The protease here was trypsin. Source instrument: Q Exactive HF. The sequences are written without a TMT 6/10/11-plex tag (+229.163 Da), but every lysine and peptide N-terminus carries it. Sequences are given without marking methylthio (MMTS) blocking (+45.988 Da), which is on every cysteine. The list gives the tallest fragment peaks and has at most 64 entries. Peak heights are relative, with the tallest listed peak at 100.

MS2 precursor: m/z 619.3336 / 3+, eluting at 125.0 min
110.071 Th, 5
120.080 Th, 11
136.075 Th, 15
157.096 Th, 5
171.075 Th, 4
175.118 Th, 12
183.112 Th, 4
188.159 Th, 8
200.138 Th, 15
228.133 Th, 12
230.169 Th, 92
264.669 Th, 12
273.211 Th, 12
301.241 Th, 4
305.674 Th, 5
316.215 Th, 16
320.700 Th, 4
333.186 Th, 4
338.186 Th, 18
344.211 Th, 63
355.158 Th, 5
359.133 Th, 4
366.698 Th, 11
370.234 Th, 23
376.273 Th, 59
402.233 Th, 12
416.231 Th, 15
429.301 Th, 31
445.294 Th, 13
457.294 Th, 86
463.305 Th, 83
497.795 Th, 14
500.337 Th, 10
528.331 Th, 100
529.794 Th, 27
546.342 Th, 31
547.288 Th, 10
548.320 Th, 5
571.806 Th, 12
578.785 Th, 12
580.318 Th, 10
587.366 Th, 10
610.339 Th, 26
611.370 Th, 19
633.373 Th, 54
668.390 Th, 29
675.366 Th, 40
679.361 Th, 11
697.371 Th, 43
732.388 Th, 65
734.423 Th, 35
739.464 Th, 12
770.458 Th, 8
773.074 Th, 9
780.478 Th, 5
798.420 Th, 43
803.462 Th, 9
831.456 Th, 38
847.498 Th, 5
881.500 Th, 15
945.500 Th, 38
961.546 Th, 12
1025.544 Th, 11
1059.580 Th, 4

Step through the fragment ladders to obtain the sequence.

Precursor at m/z 619.3336 and 3+, hence neutral mass 1854.979 Da.

The y ladder begins at 19.018 (water plus a proton) and is read from the C-terminus:
y1 376.273: +357.255 = K(+229.16)
y2 463.305: +87.032 = S
y3 610.339: +147.034 = M(+15.99)
y4 697.371: +87.032 = S
y5 798.420: +101.049 = T
y7 1025.544: +227.124 = a gap that may be A + R, or L/I + N, or Q + V (this step gives no order)
Remainder from the last y ion to MH+: 830.44 = an unassigned stretch

The b ladder begins at 1.007 (a proton) and is read from the N-terminus:
b1 344.211: +343.204 = N with the terminal +229.16
b2 457.294: +113.083 = L/I
b3 528.331: +71.037 = A
b4 675.366: +147.035 = M(+15.99)
b5 732.388: +57.022 = G
b6 831.456: +99.068 = V
b7 945.500: +114.044 = N

The complement of y 798.420 lies 113.07 from b 945.500: L/I

We match the spectrum to NLAM[+15.9949]GVNLTSM[+15.9949]SK, calculated mass 1854.995 Da. Telling L from I takes more than these masses.

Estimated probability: 99%
Assignments:
157.096,internal-GV
200.138,internal-NL-CO
228.133,internal-NL
230.169,tag ion
305.674,y3²⁺
316.215,a1
344.211,b1
376.273,y1
429.301,a2
445.294,y2-H2O
457.294,b2
463.305,y2
500.337,a3
528.331,b3
546.342,y3-CH4SO
610.339,y3
611.370,b4-CH4SO
633.373,y4-CH4SO
668.390,b5-CH4SO
675.366,b4
679.361,y4-H2O
697.371,y4
732.388,b5
734.423,y5-CH4SO
798.420,y5
803.462,a6
831.456,b6
881.500,b7-CH4SO
945.500,b7
961.546,y7-CH4SO
1025.544,y7